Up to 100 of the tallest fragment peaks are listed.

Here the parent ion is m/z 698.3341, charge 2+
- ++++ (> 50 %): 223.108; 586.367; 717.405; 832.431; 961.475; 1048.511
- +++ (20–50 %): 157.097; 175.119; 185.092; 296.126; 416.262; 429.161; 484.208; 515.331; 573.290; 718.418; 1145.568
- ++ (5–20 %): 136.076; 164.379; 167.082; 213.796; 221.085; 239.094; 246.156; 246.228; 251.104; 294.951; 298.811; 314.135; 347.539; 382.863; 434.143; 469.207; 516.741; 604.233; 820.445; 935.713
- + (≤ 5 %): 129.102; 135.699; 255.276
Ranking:
- SYPSEDMAVAVAR, near certain, 99%
Mods: none | Intensity explained: 82% | Observed mass: 1394.654 Da | Stretches of unproven order: S1-Y2, A10-V11
What each peak is:
mz,ion
136.076,immonium Y
157.097,internal-PS-CO
167.082,internal-PS-H2O
175.119,y1
185.092,internal-PS
223.108,a2
246.156,y2
251.104,b2
296.126,internal-PSE-H2O
314.135,internal-PSE
416.262,y4
429.161,internal-PSED
515.331,y5
573.290,y11++
586.367,y6
717.405,y7
832.431,y8
961.475,y9
1048.511,y10
1145.568,y11

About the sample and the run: Species: Homo sapiens. MS2 fragmentation method: HCD.